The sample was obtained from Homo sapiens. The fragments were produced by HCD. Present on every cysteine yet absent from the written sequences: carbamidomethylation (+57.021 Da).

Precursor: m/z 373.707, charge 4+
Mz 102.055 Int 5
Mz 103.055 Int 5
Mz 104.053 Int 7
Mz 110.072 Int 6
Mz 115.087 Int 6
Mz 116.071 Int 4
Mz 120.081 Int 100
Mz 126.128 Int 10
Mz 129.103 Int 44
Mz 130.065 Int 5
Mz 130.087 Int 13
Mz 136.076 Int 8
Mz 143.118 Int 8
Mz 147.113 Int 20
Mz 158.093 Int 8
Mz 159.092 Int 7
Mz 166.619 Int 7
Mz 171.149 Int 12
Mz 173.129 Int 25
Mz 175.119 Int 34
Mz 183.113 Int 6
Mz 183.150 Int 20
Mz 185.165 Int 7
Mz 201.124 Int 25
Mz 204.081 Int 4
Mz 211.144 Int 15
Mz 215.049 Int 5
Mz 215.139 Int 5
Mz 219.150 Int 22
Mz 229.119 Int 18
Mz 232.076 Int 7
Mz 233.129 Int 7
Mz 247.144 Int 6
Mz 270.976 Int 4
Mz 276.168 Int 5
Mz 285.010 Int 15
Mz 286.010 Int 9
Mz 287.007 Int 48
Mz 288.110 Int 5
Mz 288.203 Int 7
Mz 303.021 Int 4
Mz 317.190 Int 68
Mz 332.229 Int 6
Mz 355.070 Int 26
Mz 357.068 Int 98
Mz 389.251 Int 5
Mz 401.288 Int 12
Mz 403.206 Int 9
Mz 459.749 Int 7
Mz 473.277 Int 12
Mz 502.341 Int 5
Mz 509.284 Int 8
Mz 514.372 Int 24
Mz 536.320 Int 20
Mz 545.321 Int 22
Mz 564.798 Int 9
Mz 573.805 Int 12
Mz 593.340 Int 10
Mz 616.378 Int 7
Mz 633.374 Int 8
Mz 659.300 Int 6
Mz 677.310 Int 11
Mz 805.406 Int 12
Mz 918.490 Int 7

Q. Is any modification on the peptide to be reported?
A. Yes, it carries deamidation on N8.

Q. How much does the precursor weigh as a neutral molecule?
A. From (m/z − 1.00728) × 4 we get 1490.799 Da.

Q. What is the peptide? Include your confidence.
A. FVVEVIKN(deam)DDGKK
ID confidence: secure

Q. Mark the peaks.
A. 147.113 [y1] | 332.229 [y3] | 166.619 [y3(2+)] | 677.310 [y6] | 805.406 [y7] | 403.206 [y7(2+)] | 918.490 [y8] | 459.749 [y8(2+)] | 509.284 [y9(2+)] | 573.805 [y10(2+)] | 247.144 [b2] | 129.103 [y1-H2O] | 130.087 [y1-NH3] | 659.300 [y6-H2O] | 564.798 [y10-H2O(2+)] | 219.150 [a2] | 102.055 [imm E] | 120.081 [imm F]

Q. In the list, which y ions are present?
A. y1, y3, y6, y7, y8, y9 and y10.

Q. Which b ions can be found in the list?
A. b2.

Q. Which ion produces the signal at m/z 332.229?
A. m/z 332.229 is due to y3, that is, the last 3 residues (GKK), charge 1+.

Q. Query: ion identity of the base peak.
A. Ion: imm F. m/z: 120.081. Corresponds to the immonium ion of phenylalanine.